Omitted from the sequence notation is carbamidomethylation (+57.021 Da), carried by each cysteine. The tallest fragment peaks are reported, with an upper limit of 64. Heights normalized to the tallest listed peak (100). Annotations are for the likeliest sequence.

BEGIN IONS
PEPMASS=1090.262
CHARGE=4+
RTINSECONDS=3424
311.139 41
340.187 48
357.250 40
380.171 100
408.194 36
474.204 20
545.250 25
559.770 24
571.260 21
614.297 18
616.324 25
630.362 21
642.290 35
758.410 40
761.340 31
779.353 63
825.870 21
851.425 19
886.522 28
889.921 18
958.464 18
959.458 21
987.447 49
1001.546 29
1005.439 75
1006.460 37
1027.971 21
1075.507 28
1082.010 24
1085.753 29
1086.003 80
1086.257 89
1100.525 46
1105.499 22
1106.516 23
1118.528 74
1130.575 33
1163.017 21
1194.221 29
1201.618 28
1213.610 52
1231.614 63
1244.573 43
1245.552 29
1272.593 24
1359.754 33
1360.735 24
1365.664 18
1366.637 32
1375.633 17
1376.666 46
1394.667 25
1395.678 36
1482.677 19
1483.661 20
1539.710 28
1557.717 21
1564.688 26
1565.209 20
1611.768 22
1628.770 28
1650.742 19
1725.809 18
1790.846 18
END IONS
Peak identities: 357.250 y3 +LPK; 630.362 y5 +CL; 758.410 y7 +GA; 886.522 y8 +K; 1001.546 y9 +D; 1130.575 y10 +E; 1201.618 y11 +A; 1105.499 y19++; 1163.017 y20++ +N[Deamidated]; 1244.573 y21++ +Y; 1482.677 y25++; 545.250 b4; 779.353 b6 +YA; 1005.439 b8 +PE; 1118.528 b9 +L; 559.770 b9++; 1231.614 b10 +L; 1394.667 b11 +Y; 1557.717 b12 +Y; 1628.770 b13 +A; 1611.768 y27-H2O++; 380.171 b3-H2O; 761.340 b6-H2O; 987.447 b8-H2O; 1100.525 b9-H2O; 1213.610 b10-H2O; 1376.666 b11-H2O; 1539.710 b12-H2O; 1725.809 b14-NH3; 1085.753 precursor-H2O++++; 1086.003 precursor-NH3++++; 311.139 YF internal; 340.187 PEL internal; 408.194 PYF internal; 474.204 YFY internal; 642.290 PYFYA internal; 1086.257 precursor-NH3++++ 13C; 1395.678 b11 13C
Candidate peptides:
#1 HPYFYAPELLYYANKYN[Deamidated]GVFQECCQAEDKGACLLPK | uncertain
#2 HPYFYAPELLYYANKYNGVFQECCQ[Deamidated]AEDKGACLLPK | outside chance
#3 HPYFYAPELLYYANKYNGVFQECCQAEDKGACLLPK isolated at M+1 | outside chance
Neutral mass: 4357.019 Da

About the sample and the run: The sample was sourced from Bos taurus. Sample conditions: material: commercial serum albumin preparation; commercial source: Merck-Sigma; extract: reduced, carbamidomethylated, trypsin digest. Proteolysis was carried out with trypsin. How were the spectra acquired? On Q Exactive, using HCD.